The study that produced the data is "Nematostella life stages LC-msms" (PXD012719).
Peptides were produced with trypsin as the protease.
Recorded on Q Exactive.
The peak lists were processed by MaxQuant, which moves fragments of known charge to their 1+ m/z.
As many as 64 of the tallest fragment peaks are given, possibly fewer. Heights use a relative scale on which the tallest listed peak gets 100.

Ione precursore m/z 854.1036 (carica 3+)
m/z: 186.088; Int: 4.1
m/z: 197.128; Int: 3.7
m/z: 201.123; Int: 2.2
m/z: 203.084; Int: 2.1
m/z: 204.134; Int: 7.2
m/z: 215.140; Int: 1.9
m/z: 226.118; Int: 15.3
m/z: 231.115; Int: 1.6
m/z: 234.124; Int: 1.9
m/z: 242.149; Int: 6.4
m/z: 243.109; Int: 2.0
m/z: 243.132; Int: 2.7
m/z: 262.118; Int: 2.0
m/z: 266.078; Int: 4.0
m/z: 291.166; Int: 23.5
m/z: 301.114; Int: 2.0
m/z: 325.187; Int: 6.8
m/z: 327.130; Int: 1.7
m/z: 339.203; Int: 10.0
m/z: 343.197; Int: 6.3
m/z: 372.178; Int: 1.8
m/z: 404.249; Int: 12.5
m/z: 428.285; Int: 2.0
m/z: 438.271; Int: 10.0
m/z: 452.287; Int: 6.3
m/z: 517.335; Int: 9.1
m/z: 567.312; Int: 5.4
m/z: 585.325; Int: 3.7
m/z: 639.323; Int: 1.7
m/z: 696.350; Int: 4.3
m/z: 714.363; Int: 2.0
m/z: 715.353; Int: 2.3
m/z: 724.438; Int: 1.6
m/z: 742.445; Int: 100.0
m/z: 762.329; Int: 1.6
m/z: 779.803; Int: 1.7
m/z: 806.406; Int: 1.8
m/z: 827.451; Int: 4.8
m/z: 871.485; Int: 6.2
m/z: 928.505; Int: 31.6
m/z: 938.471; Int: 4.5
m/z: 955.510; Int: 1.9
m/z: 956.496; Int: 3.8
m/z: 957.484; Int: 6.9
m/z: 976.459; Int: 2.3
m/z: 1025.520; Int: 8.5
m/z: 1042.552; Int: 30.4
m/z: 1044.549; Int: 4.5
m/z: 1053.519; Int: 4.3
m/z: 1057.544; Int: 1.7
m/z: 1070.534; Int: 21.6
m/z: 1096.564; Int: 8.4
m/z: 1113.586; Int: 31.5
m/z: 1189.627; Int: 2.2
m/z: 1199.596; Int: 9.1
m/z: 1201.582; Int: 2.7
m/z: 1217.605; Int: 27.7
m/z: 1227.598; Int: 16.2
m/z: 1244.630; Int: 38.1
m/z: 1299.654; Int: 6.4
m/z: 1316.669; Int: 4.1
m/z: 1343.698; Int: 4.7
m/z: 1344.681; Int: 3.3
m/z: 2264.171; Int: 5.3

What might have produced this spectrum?
#1 GLATLEELENFVMANGEPQLLSGK: very high, 99%

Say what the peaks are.
y(2) 204.134, y(3) 291.166, y(4) 404.249, y(5) 517.335, y(7) 742.445, y(8) 871.485, y(9) 928.505, y(10) 1042.552, y(11) 1113.586, y(12) 1244.630, y(13) 1343.698, b(3) 242.149, b(4) 343.197, b(6) 585.325, b(7) 714.363, b(8) 827.451, b(9) 956.496, b(10) 1070.534, b(11) 1217.605, b(12) 1316.669, y(7)-H2O 724.438, y(10)-NH3 1025.520, y(11)-NH3 1096.564, y(12)-NH3 1227.598, b(4)-H2O 325.187, b(5)-H2O 438.271, b(6)-H2O 567.312, b(7)-H2O 696.350, b(9)-H2O 938.471, b(10)-NH3 1053.519, b(11)-H2O 1199.596, b(12)-NH3 1299.654, internal AN 186.088, internal TL-H2O 197.128, internal LS 201.123, internal MA 203.084, internal TL 215.140, internal PQ 226.118, internal VM 231.115, internal NF-CO 234.124, internal ANG 243.109, internal LE 243.132, internal NF 262.118, internal NGE 301.114, internal PQL 339.203, internal LEE 372.178, internal PQLL 452.287

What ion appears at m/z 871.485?
The ion observed at m/z 871.485 is y(8). It represents the last 8 residues (EPQLLSGK), charge 1+.

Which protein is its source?
Xylose isomerase (NEMVEDRAFT_v1g229384, A7S4Q7), residues 364 to 387.